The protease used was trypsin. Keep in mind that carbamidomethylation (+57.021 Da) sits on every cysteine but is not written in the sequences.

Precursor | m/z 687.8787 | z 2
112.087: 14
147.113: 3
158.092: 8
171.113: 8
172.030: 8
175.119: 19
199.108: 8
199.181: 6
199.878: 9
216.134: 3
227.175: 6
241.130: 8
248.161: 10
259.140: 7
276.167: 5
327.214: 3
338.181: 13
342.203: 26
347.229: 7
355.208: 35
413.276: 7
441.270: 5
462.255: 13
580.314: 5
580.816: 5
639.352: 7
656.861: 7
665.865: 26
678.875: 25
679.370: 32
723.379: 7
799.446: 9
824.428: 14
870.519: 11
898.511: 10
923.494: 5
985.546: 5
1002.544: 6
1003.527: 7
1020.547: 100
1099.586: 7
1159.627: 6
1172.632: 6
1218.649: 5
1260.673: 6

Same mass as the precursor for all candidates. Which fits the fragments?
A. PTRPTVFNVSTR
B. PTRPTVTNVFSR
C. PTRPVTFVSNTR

Answer: C, PTRPVTFVSNTR.

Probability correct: 99%
Ion assignments: 112.087 [immonium R-NH3] | 158.092 [y1-NH3] | 171.113 [a2] | 175.119 [y1] | 199.108 [b2] | 259.140 [y2-NH3] | 276.167 [y2] | 327.214 [a3] | 338.181 [b3-NH3] | 355.208 [b3] | 462.255 [y8^2+] | 580.314 [y10-NH3^2+] | 580.816 [y10-NH3^2+ 13C] | 639.352 [y11^2+] | 678.875 [parent-H2O^2+] | 679.370 [parent-NH3^2+] | 723.379 [y6] | 799.446 [b7] | 824.428 [y7] | 870.519 [a8] | 898.511 [b8] | 923.494 [y8] | 985.546 [b9] | 1002.544 [y9-H2O] | 1003.527 [y9-NH3] | 1020.547 [y9] | 1099.586 [b10] | 1159.627 [y10-NH3] | 1260.673 [y11-NH3]